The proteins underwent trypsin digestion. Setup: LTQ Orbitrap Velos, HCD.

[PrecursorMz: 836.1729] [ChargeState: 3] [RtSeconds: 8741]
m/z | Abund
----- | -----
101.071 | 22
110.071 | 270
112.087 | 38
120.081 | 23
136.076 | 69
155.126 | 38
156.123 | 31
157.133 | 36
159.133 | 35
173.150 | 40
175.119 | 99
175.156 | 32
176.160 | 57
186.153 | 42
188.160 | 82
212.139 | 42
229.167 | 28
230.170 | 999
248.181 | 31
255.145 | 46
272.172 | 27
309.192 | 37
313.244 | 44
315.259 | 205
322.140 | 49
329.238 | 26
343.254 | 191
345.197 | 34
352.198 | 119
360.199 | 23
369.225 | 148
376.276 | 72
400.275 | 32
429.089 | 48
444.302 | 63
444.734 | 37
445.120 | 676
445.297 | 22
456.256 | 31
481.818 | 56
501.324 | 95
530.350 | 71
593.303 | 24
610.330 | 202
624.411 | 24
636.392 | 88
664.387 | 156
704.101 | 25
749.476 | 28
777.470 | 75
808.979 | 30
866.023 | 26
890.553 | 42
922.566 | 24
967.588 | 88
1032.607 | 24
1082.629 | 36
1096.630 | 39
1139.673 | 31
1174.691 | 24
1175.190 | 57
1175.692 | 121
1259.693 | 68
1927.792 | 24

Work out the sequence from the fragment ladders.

At charge 3+, a precursor m/z of 836.1729 gives a neutral mass of 2505.497 Da.

With water plus a proton (19.018) as the starting point, the y ladder from the C-terminus reads:
y1 175.119: +156.101 = R
y2 272.172: +97.053 = P
y3 369.225: +97.053 = P
y4 456.256: +87.031 = S
y6 610.330: +154.074 = a gap, perhaps G + P
y7 967.588: +357.258 = K(+229.16)
y8 1096.630: +129.042 = E
y9 1259.693: +163.063 = Y
Beyond the last y ion, up to the whole peptide (MH+): 1246.81 = a gap (residues unknown)

The b series goes from the N-terminus, and its starting value is a proton (1.007):
b1 343.254: +342.247 = L/I with the terminal +229.16
b2 444.302: +101.048 = T
b3 501.324: +57.022 = G
b4 664.387: +163.063 = Y
b5 777.470: +113.083 = L/I
b6 890.553: +113.083 = L/I

Between the cleavages of b 890.553 and y 1259.693, by the precursor mass: 357.27 = K(+229.16)

These steps get as far as (+229.16)-LTGYLLK(+229.16)YEK(+229.16)<gap 154.074>SPPR, leaving the gaps open. Any L could be I.

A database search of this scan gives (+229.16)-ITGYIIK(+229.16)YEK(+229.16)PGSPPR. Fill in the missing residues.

PG accounts for the 154.074 gap (calc. 154.074).
The whole peptide comes to 2505.493 Da, against 2505.497 measured.

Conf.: 99%
Assignments: 175.119 y1; 272.172 y2; 369.225 y3; 456.256 y4; 610.330 y6; 967.588 y7; 1096.630 y8; 1259.693 y9; 808.979 y10²⁺; 1082.629 y15²⁺; 343.254 b1; 444.302 b2; 501.324 b3; 664.387 b4; 777.470 b5; 890.553 b6; 624.411 b7²⁺; 255.145 y2-NH3; 352.198 y3-NH3; 593.303 y6-NH3; 315.259 a1; 636.392 a4; 749.476 a5; 322.140 int TGY; 112.087 immonium R-NH3; 136.076 immonium Y; 230.170 intact tag